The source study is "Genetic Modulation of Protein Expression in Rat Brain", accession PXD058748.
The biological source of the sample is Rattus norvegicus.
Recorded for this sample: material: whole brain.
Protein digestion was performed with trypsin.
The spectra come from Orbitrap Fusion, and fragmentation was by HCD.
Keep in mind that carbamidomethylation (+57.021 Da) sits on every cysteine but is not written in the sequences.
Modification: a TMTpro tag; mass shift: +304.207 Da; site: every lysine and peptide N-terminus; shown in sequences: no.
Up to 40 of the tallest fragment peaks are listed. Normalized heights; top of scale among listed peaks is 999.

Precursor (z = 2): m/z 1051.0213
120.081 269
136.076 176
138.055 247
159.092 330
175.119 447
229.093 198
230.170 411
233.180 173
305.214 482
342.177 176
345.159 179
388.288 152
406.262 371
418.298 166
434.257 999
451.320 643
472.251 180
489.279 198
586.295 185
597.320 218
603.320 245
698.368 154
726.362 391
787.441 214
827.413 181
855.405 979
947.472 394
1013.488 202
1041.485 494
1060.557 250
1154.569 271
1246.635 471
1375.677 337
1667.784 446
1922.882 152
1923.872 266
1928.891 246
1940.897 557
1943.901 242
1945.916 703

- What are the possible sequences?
  #1 EYEEWICAINNISR - 0.99

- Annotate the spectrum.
  175.119 [y1] | 489.279 [y4] | 603.320 [y5] | 787.441 [y7] | 947.472 [y8] | 1060.557 [y9] | 1246.635 [y10] | 1375.677 [y11] | 1667.784 [y13] | 434.257 [b1] | 597.320 [b2] | 726.362 [b3] | 855.405 [b4] | 1041.485 [b5] | 1154.569 [b6] | 472.251 [y4-NH3] | 586.295 [y5-NH3] | 406.262 [a1] | 698.368 [a3] | 827.413 [a4] | 1013.488 [a5] | 229.093 [internal NN] | 342.177 [internal INN] | 345.159 [internal ICA] | 136.076 [imm Y] | 159.092 [imm W] | 305.214 [cleaved tag]